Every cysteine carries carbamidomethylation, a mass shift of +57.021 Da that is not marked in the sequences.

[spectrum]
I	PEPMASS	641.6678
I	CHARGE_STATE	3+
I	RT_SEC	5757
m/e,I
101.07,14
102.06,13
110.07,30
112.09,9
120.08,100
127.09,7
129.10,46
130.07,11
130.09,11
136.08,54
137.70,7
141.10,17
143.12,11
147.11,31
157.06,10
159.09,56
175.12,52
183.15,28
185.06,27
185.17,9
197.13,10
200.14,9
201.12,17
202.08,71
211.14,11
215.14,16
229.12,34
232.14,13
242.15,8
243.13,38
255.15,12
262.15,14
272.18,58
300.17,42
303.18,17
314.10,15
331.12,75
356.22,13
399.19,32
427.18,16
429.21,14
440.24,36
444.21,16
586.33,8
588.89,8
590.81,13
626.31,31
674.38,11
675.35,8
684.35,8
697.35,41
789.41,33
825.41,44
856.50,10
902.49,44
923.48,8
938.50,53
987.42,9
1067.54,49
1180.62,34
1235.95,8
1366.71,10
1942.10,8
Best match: SNELIWLELQAWHAGR
ID confidence: 99%
Modified residues: none | Calculated monoisotopic mass: 1921.9799 Da | Mass error: +0.9 ppm | Intensity explained: 59% | Protein match: Mitogen-activated protein kinase kinase kinase 4 (MAP3K4, Q9Y6R4) | Residues: 260-275 | Protein's organism: Homo sapiens | Precursor neutral mass: 1921.982 Da
Assigned peaks:
- y1 +R, 175.12
- y2 +G, 232.14
- y3 +A, 303.18
- y4 +H, 440.24
- y5 +W, 626.31
- y6 +A, 697.35
- y7 +Q, 825.41
- y8 +L, 938.50
- y9 +E, 1067.54
- y10 +L, 1180.62
- y10^2+, 590.81
- y11 +W, 1366.71
- b2 +SN, 202.08
- b3 +E, 331.12
- b4 +L, 444.21
- y11-17^2+, 675.35
- b2-17, 185.06
- b3-17, 314.10
- b4-17, 427.18
- internal EL-28, 215.14
- internal LQ, 242.15
- internal EL, 243.13
- internal IW-28, 272.18
- internal IW, 300.17
- internal ELI, 356.22
- internal WLE, 429.21
- imm Q, 101.07
- imm E, 102.06
- imm H, 110.07
- imm R-17, 112.09
- imm W, 159.09

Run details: Taxon: Homo sapiens. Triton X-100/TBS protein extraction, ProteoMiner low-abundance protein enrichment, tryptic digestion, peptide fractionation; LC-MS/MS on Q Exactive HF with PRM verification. Proteins were cut into peptides with trypsin. These are HCD spectra.